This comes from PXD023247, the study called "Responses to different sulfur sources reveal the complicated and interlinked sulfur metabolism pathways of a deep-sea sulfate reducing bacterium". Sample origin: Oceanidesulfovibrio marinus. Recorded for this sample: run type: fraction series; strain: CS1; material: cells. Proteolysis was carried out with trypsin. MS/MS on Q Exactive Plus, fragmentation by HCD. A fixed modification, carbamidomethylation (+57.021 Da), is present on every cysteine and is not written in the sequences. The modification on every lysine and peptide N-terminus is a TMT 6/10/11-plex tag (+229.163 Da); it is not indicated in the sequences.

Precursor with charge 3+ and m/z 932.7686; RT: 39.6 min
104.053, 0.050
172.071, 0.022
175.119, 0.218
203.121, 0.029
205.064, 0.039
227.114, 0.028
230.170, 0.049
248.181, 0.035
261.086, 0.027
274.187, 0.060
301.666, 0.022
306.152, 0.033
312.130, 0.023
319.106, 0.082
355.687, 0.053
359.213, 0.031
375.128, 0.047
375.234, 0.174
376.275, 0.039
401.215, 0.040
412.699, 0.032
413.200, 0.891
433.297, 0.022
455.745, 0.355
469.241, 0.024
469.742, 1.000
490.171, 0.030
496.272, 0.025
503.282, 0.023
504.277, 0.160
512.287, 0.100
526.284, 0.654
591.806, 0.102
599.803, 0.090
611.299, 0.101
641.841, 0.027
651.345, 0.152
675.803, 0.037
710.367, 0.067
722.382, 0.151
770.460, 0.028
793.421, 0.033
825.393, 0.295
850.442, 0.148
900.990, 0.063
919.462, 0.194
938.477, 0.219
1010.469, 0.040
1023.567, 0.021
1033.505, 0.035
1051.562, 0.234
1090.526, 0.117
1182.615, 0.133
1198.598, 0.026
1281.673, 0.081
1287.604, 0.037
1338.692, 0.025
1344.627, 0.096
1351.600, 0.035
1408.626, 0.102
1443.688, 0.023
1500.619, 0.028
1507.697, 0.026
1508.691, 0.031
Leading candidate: EHDVDILM[+15.9949]VGGGM[+15.9949]GNCGAAFETVR (confident, 99%)
Mods: oxidation on M8 and oxidation on M13 | Precursor error: -1.4 ppm | Protein: Adenylyl-sulfate reductase subunit alpha (DQK91_00230, A0A6P1ZPA3) | Position in protein: 22-45 | Species: Oceanidesulfovibrio marinus
Annotation:
y1: 175.119
y2: 274.187
y3: 375.234
y4: 504.277
y5: 651.345
y6: 722.382
y7: 793.421
y8: 850.442
y9: 1010.469
b1: 359.213
b2: 496.272
b3: 611.299
b3++: 306.152
b4: 710.367
b4++: 355.687
b5: 825.393
b5++: 413.200
b6: 938.477
b6++: 469.742
b7: 1051.562
b7++: 526.284
b8: 1198.598
b8++: 599.803
a7: 1023.567
int. GN: 172.071
int. GM[+15.9949]: 205.064
int. M[+15.9949]GN: 319.106
Imm-M: 104.053
intact tag: 230.170